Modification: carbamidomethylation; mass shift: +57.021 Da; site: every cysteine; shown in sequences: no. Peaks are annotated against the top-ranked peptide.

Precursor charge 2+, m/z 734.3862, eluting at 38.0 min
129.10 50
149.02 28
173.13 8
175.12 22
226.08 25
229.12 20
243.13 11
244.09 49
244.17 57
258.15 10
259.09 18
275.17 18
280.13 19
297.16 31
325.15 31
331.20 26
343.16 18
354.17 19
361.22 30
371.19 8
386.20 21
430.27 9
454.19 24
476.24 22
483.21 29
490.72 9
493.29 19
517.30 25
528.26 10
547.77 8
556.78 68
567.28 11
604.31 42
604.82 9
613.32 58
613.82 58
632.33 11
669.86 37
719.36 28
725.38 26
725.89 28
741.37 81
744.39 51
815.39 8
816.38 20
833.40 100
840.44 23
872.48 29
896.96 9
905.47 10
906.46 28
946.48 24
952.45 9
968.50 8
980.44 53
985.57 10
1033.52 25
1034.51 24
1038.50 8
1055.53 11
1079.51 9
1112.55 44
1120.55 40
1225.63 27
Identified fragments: y1 175.12 | b2 243.13 | int(LGS) 258.15 | y3 361.22 | y6²⁺ 371.19 | int(LGSQ) 386.20 | y4 476.24 | y9²⁺ 528.26 | y10-H2O²⁺ 547.77 | y10²⁺ 556.78 | y5 604.31 | y11-NH3²⁺ 604.82 | y11²⁺ 613.32 | y11²⁺ iso1 613.82 | y12²⁺ 669.86 | parent-H2O²⁺ 725.38 | y6 741.37 | y7 840.44 | y8 968.50 | y9-NH3 1038.50 | y9 1055.53 | y10 1112.55 | y11 1225.63
Sequences that fit: {"ELLGSQVHQDSVR": "99%"}
Modifications: none
Elemental formula: C61H102N20O22
Theoretical neutral mass: 1466.7478 Da
Explained intensity: 38%
Cleavages seen: 11 of 12
Source protein: Transmembrane protein 44 (TMEM44, Q2T9K0)
Observed mass: 1466.758 Da
Residues whose order the peaks leave open: S11-V12

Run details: The origin of the sample is Homo sapiens. Fragmentation used: HCD.